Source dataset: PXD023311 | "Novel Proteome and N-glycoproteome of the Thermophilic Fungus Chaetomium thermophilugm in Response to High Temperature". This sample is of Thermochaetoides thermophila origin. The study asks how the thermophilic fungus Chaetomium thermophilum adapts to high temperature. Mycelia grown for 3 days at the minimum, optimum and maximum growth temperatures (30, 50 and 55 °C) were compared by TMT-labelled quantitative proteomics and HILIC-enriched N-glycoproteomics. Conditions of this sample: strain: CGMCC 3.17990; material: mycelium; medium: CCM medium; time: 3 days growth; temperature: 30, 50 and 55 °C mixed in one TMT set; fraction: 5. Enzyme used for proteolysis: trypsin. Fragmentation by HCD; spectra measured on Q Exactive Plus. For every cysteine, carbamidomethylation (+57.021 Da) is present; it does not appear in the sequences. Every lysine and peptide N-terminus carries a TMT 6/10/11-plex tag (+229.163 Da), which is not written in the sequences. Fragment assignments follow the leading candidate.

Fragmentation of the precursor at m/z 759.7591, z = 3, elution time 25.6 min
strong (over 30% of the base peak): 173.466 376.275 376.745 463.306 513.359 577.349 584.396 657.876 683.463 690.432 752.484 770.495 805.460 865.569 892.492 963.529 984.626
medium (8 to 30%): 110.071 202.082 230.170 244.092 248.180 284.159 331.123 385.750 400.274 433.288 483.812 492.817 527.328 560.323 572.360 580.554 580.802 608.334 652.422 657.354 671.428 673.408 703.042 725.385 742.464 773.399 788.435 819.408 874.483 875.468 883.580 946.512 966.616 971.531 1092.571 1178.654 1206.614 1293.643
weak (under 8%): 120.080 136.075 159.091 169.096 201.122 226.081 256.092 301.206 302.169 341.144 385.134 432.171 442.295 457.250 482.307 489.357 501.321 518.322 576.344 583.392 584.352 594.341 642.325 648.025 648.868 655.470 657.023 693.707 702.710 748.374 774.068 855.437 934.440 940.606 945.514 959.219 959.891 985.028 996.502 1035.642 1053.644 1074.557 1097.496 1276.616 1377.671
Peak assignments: 376.275 -> y1 | 463.306 -> y2 | 577.349 -> y3 | 690.432 -> y4 | 805.460 -> y5 | 892.492 -> y6 | 963.529 -> y7 | 1092.571 -> y8 | 1206.614 -> y9 | 1293.643 -> y10 | 301.206 -> b1 | 400.274 -> b2 | 513.359 -> b3 | 584.396 -> b4 | 683.463 -> b5 | 770.495 -> b6 | 883.580 -> b7 | 984.626 -> b8 | 560.323 -> y3-NH3 | 673.408 -> y4-NH3 | 788.435 -> y5-NH3 | 874.483 -> y6-H2O | 875.468 -> y6-NH3 | 945.514 -> y7-H2O | 1074.557 -> y8-H2O | 1276.616 -> y10-NH3 | 1377.671 -> y11-NH3 | 752.484 -> b6-H2O | 865.569 -> b7-H2O | 966.616 -> b8-H2O | 1053.644 -> b9-H2O | 655.470 -> a5 | 201.122 -> int(SL) | 202.082 -> int(SN) | 226.081 -> int(NE-H2O) | 244.092 -> int(NE) | 284.159 -> int(SLT-H2O) | 302.169 -> int(SLT) | 331.123 -> int(SNE) | 432.171 -> int(TSNE) | 230.170 -> tag ion
Match: AVIAVSLTSNEASDLNSK - very high
Modifications: only the fixed ones; Calculated mass: 2276.2629 Da; Intensity explained: 68%; Bonds covered: 17 of 17; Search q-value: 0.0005; Protein: H/ACA ribonucleoprotein complex subunit 2 (CTHT_0066810, G0SGM0); Organism: Chaetomium thermophilum